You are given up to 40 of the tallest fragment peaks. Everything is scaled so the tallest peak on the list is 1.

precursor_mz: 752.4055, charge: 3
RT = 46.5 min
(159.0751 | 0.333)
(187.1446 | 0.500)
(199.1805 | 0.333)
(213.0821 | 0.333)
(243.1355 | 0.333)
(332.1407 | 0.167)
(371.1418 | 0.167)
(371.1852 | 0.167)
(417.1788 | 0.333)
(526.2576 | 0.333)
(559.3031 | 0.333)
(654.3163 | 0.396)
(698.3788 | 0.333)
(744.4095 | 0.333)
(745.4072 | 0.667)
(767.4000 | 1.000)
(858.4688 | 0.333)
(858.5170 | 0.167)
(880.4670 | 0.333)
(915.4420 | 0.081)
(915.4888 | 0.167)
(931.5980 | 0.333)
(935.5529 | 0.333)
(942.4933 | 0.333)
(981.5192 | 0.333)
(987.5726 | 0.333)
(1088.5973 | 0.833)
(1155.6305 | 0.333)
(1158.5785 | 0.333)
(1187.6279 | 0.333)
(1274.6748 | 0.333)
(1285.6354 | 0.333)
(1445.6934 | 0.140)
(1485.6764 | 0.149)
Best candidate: ADEPLQLITSVTEIELENLK
Assignment confidence: 90%
Not ruled out: none close
Chemical formula: C99H167N23O36
Calculated mass: 2254.1944 Da
Precursor mass error: +0.1 ppm
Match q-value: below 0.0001
Precursor neutral mass: 2254.195 Da
Order not shown by the fragments: A1-L5, S10-V11, T12-I14, E15-K20
What each peak is: 159.0751 [a2]; 243.1355 [y4-H2O²⁺]; 526.2576 [b5]; 654.3163 [b6]; 745.4072 [y6]; 767.4000 [b7]; 880.4670 [b8]; 981.5192 [b9]; 1088.5973 [y9]; 1274.6748 [y11]

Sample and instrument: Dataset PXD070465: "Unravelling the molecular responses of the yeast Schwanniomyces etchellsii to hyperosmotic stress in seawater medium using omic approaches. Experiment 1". Enzymatic digestion was performed using trypsin. Spectrometer: TripleTOF 6600+.